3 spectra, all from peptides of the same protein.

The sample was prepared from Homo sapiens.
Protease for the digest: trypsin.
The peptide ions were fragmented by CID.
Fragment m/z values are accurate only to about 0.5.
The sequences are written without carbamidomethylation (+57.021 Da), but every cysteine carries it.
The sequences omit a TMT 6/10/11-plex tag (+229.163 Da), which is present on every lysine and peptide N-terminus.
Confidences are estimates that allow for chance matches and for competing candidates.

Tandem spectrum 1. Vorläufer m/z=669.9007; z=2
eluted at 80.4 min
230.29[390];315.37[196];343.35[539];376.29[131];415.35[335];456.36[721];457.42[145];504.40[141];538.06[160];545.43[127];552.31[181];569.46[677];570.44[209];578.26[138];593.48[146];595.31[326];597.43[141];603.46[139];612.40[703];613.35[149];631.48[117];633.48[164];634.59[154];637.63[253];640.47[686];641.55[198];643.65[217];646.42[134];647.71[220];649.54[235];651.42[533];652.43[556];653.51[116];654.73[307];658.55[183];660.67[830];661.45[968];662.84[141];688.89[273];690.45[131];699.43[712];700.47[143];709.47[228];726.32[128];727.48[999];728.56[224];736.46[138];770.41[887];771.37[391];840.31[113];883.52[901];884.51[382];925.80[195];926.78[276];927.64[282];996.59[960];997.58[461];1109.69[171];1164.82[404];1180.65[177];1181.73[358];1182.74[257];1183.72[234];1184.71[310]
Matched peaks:
  315.37 a(1)
  343.35 b(1)
  456.36 b(2)
  457.42 b(2) 13C
  569.46 b(3)
  570.44 b(3) 13C
  612.40 y(5)
  613.35 y(5) 13C
  640.47 b(4)
  641.55 b(4) 13C
  660.67 precursor-H2O++
  699.43 y(6)
  700.47 y(6) 13C
  709.47 b(5)-H2O
  727.48 b(5)
  728.56 b(5) 13C
  770.41 y(7)
  771.37 y(7) 13C
  883.52 y(8)
  884.51 y(8) 13C
  996.59 y(9)
  997.58 y(9) 13C
  1164.82 b(9)
Leading candidate: LLLASPPNER (99%)

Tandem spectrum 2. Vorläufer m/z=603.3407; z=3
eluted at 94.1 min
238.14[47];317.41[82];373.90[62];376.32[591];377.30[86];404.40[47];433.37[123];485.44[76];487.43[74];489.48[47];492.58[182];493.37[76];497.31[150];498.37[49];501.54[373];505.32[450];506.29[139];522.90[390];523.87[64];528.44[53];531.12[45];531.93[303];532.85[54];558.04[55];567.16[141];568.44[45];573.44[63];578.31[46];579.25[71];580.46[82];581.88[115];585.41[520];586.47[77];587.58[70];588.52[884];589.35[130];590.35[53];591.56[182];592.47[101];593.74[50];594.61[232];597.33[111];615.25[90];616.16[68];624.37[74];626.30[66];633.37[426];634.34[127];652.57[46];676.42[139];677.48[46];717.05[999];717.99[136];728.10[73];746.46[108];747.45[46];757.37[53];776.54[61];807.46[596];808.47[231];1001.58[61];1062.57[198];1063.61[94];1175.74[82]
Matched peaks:
  317.41 y(3)++
  373.90 y(4)++
  376.32 y(1)
  377.30 y(1) 13C
  501.54 y(7)++
  505.32 y(2)
  506.29 y(2) 13C
  522.90 b(8)-H2O++
  531.93 b(8)++
  567.16 y(8)++
  588.52 b(9)++
  597.33 precursor-H2O+++
  633.37 y(3)
  634.34 y(3) 13C
  652.57 b(10)++
  676.42 b(4)
  677.48 b(4) 13C
  717.05 b(11)++
  746.46 y(4)
  747.45 y(4) 13C
  807.46 b(5)
  808.47 b(5) 13C
  1001.58 y(7)
  1062.57 b(8)
  1063.61 b(8) 13C
  1175.74 b(9)
Leading candidate: TTMIMPSALQEK (99%)

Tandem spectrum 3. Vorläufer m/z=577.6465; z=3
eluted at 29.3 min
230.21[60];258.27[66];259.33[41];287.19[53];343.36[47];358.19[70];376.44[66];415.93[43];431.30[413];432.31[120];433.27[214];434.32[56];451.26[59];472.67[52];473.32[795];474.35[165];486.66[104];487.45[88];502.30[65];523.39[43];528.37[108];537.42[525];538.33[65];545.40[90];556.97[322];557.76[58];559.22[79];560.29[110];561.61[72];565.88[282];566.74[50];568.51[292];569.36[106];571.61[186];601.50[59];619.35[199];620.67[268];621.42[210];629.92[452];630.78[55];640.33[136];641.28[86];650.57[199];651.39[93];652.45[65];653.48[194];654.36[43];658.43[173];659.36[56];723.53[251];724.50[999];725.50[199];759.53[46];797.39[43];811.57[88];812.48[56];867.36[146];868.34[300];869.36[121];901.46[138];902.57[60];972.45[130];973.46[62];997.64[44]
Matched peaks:
  376.44 y(1)
  415.93 y(6)++
  431.30 a(3)
  451.26 b(7)++
  473.32 y(2)
  474.35 y(2) 13C
  486.66 b(8)++
  528.37 b(9)-H2O++
  537.42 b(9)++
  556.97 y(9)++
  565.88 b(10)++
  571.61 precursor-H2O+++
  601.50 y(3)
  619.35 b(4)
  629.92 b(11)++
  640.33 y(4)-H2O
  658.43 y(4)
  659.36 y(4) 13C
  759.53 y(5)
  901.46 b(7)
  902.57 b(7) 13C
  972.45 b(8)
  973.46 b(8) 13C
Leading candidate: ASACPGQATGQPK (99%)

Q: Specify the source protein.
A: Rho GTPase-activating protein 29 (ARHGAP29, Q52LW3).

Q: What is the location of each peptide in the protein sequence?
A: LLLASPPNER (1025-1034), TTMIMPSALQEK (1094-1105), ASACPGQATGQPK (1212-1224).

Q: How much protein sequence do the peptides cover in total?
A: They account for 35 of the protein's 1261 residues (3%).